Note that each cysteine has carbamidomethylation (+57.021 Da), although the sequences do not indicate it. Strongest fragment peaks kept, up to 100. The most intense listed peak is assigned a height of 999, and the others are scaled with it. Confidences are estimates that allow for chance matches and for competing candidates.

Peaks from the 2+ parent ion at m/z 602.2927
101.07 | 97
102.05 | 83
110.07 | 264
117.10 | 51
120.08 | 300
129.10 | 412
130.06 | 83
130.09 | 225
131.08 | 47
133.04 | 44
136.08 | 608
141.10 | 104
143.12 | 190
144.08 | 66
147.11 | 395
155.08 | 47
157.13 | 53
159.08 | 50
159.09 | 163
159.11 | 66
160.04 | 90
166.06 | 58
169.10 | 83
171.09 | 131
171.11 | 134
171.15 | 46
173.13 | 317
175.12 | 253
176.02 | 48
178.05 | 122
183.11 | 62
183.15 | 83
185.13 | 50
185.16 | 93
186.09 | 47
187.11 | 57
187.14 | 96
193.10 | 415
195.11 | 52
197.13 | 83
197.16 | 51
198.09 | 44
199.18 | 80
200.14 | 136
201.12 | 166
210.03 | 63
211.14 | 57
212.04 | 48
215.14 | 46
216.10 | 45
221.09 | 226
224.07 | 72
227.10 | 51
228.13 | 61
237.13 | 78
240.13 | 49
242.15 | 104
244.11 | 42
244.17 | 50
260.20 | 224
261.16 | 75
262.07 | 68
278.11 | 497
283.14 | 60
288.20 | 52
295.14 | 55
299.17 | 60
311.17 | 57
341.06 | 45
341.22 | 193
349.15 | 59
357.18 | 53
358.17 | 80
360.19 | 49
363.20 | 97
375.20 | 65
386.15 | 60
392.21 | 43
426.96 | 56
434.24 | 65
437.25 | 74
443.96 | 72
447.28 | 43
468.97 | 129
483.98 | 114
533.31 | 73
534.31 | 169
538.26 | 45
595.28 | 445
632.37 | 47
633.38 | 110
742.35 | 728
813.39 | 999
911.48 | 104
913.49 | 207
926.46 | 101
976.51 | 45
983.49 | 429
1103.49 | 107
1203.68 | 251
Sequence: GYGLAFGYAER
Confidence: 0.99
Elemental formula: C56H78N14O16 | Calculated mass: 1202.5720 Da | Precursor error: -1.0 ppm | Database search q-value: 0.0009 | Stretches of unproven order: G1-Y2, A9-E10
Marked peaks: 102.05 [immonium E] | 120.08 [immonium F] | 136.08 [immonium Y] | 175.12 [y1+] | 193.10 [a2+] | 221.09 [b2+] | 242.15 [int GLA] | 278.11 [b3+] | 358.17 [y3-NH3+] | 375.20 [y3+] | 538.26 [y4+] | 595.28 [y5+] | 742.35 [y6+] | 813.39 [y7+] | 983.49 [y9+]

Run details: Proteolysis was carried out with trypsin. The software merged each recognised isotope cluster into one peak at charge 1.